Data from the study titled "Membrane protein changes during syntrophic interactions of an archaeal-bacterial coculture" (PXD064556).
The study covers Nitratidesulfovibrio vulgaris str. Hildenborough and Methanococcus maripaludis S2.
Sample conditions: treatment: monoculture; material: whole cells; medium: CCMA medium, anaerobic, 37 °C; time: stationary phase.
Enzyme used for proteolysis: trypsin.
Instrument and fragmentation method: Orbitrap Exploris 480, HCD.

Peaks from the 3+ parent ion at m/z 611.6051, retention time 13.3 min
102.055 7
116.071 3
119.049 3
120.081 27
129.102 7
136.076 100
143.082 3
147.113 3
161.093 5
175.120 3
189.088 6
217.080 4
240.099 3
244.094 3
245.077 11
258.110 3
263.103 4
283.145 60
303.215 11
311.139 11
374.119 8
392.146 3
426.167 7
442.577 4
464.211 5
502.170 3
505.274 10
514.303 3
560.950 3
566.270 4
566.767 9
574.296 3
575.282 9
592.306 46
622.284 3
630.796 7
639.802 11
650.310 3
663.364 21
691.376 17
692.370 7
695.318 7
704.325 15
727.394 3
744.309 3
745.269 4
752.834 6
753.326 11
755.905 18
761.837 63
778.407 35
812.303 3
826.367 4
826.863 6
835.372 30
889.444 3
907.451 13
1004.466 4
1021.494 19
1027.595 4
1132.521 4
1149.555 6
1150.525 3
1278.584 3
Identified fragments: 147.11 = y1 +K; 303.22 = y2 +R; 505.27 = y4 +SD; 592.31 = y5 +S; 691.38 = y6 +V; 778.41 = y7 +S; 907.45 = y8 +E; 1021.49 = y9 +N; 1149.56 = y10 +Q; 575.28 = y10^2; 1278.58 = y11 +E; 639.80 = y11^2; 704.33 = y12^2 +E; 761.84 = y13^2 +D; 835.37 = y14^2 +F; 311.14 = b2 +YF; 426.17 = b3 +D; 129.10 = y1-18; 574.30 = y5-18; 889.44 = y8-18; 1004.47 = y9-17; 1132.52 = y10-17; 566.27 = y10-18^2; 566.77 = y10-17^2; 630.80 = y11-18^2; 695.32 = y12-18^2; 752.83 = y13-18^2; 753.33 = y13-17^2; 826.37 = y14-18^2; 826.86 = y14-17^2; 283.15 = a2; 189.09 = internal-ES-28; 217.08 = internal-ES; 240.10 = internal-EQ-18; 244.09 = internal-NE; 245.08 = internal-DE; 258.11 = internal-EQ; 263.10 = internal-FD; 374.12 = internal-DEE; 392.15 = internal-FDE; 102.06 = immonium E; 120.08 = immonium F; 136.08 = immonium Y
Suggested sequence: YFDEEQNESVSSDRK, 0.99
PTMs: none
Elemental formula: C76H113N21O32
Precursor error: +4.0 ppm
Explained intensity: 85%
Source protein: Carbamoyl phosphate synthase large chain (carB, Q6LYH8)
Position in protein: 550-564
Order not shown by the fragments: S12-D13